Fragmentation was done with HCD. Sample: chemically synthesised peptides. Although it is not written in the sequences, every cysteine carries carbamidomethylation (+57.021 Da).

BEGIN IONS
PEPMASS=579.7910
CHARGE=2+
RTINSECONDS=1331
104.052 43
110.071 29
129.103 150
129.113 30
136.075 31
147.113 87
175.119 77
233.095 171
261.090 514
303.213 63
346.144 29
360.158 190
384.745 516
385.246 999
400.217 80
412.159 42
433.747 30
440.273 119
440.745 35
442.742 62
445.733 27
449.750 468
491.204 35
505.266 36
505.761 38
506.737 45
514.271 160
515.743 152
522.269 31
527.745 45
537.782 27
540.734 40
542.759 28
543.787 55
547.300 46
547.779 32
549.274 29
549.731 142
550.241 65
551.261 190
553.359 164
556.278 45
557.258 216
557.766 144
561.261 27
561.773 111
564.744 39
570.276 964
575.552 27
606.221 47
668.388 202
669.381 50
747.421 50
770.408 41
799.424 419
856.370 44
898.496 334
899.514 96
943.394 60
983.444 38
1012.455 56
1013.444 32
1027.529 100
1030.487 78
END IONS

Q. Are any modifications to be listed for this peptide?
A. No, none to report.

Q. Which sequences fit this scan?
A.
1. MEVMDLHRK (secure)

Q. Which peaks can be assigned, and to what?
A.
104.052: imm. M
110.071: imm. H
129.103: y1-18
129.113: imm. R
147.113: y1
233.095: a2
261.090: b2
303.213: y2
346.144: int. VMD
360.158: b3
400.217: y6^2+
440.273: y3
440.745: y7-18^2+
449.750: y7^2+
491.204: b4
505.266: y8-18^2+
505.761: y8-17^2+
506.737: b8^2+
514.271: y8^2+
553.359: y4
606.221: b5
668.388: y5
799.424: y6
856.370: b7
898.496: y7
1012.455: b8
1027.529: y8